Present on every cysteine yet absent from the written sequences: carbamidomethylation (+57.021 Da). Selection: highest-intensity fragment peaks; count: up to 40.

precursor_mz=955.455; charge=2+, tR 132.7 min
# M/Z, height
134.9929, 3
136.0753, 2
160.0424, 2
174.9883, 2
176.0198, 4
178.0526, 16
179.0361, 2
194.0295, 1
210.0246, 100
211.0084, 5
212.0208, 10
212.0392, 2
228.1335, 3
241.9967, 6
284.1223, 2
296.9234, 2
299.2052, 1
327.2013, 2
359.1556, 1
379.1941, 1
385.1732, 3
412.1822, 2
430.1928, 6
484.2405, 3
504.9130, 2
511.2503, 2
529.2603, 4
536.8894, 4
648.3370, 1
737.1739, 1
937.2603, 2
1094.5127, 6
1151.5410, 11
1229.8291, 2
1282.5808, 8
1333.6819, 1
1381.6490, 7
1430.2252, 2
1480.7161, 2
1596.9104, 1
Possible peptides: {"DSVGAVVMGPYADLAEGMK": "90%"}
PTMs: none
Chemical formula: C82H132N20O28S2
Theoretical neutral mass: 1908.8961 Da
Matched intensity: 25%
Bonds covered: 7 of 18
Protein's organism: Escherichia coli
Observed mass: 1908.895 Da
Order taken from the database: D1-G4, P10-D13, L14-K19
Assignments: 136.0753 (Imm-Y), 228.1335 (VGA internal), 284.1223 (b3-H2O), 327.2013 (VGAV internal), 359.1556 (b4), 412.1822 (b5-H2O), 430.1928 (b5), 511.2503 (b6-H2O), 529.2603 (b6), 648.3370 (y6), 1094.5127 (y10), 1151.5410 (y11), 1282.5808 (y12), 1381.6490 (y13), 1480.7161 (y14)

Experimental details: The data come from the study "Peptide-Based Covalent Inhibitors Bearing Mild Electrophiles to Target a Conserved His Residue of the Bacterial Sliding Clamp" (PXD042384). This one is from Escherichia coli. The proteins had been digested by trypsin. The mass spectrometer used for acquisition was Q Exactive.